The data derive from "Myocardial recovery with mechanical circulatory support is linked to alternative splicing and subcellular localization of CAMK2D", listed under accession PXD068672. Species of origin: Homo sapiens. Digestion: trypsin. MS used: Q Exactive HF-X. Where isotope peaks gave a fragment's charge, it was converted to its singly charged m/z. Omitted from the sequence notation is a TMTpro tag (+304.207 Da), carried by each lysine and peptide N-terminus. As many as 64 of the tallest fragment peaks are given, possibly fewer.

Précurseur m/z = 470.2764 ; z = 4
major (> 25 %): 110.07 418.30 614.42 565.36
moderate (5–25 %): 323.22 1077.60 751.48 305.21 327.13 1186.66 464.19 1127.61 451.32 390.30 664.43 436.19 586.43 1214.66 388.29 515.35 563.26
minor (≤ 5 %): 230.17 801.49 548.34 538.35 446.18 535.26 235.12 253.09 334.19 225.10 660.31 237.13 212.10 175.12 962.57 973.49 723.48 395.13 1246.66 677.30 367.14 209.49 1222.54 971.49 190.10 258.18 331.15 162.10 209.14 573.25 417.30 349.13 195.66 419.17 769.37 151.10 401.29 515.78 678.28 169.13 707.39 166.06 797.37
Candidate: IPVHPNDHVNK
Confidence: confident, 99%
Elemental formula: C72[13C]14H138N20[15N]4O22
Calculated mass: 1877.0769 Da
Share of listed intensity explained: 82%
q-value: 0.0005
Source protein: Fumarate hydratase, mitochondrial (FH, P07954)
Precursor neutral mass: 1877.076 Da
Order not fixed by the main ion series: none
Ion assignments: y1+ (451.32) | y2+ (565.36) | y3+ (664.43) | y4+ (801.49) | y6++ (515.78) | y7+ (1127.61) | b1+ (418.30) | b2+ (515.35) | b3+ (614.42) | b4+ (751.48) | b6+ (962.57) | b7+ (1077.60) | b8+ (1214.66) | y2-NH3+ (548.34) | y8-H2O+ (1246.66) | a1+ (390.30) | a3+ (586.43) | a4+ (723.48) | a8+ (1186.66) | int(VH-CO) (209.14) | int(PN) (212.10) | int(DH-CO) (225.10) | int(HP) (235.12) | int(VH) (237.13) | int(DH) (253.09) | int(PND) (327.13) | int(PVH) (334.19) | int(NDH) (367.14) | int(HPND) (464.19) | int(PNDHV) (563.26) | int(PVHPND) (660.31) | int(PNDHVN) (677.30) | Imm-H (110.07) | intact tag (305.21)